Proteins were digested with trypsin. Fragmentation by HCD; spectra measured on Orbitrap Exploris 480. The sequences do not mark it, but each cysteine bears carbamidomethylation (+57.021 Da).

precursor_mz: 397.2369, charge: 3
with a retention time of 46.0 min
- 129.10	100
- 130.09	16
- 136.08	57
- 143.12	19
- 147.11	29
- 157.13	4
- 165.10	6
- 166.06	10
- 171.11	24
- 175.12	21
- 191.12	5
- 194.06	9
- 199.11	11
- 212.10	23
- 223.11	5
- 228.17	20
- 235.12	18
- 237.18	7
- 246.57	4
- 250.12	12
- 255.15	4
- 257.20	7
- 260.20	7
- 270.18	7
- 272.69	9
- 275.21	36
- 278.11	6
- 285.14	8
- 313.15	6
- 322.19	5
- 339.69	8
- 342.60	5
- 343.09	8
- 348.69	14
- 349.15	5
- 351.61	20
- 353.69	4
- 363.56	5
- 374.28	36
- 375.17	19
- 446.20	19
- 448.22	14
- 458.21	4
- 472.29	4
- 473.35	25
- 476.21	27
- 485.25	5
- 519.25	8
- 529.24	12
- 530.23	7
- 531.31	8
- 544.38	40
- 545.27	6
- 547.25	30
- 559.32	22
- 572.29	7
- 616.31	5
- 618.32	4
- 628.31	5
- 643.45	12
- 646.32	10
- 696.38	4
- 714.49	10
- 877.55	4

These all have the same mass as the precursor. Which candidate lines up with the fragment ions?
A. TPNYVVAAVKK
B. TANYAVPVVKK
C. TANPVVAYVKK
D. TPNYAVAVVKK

D, that is, TPNYAVAVVKK.

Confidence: firm
Fragment annotation:
- 129.10: y1-H2O
- 130.09: y1-NH3
- 136.08: Imm-Y
- 147.11: y1
- 171.11: a2
- 199.11: b2
- 212.10: int. PN
- 228.17: int. VK
- 237.18: y4++
- 250.12: int. NY-CO
- 257.20: y2-H2O
- 270.18: int. VAV
- 272.69: y5++
- 275.21: y2
- 278.11: int. NY
- 313.15: b3
- 349.15: int. NYA
- 363.56: y10+++
- 374.28: y3
- 375.17: int. PNY
- 446.20: int. PNYA
- 448.22: a4
- 458.21: b4-H2O
- 473.35: y4
- 476.21: b4
- 519.25: a5
- 529.24: b5-H2O
- 544.38: y5
- 545.27: int. PNYAV
- 547.25: b5
- 616.31: int. PNYAVA
- 628.31: b6-H2O
- 643.45: y6
- 646.32: b6
- 714.49: y7
- 877.55: y8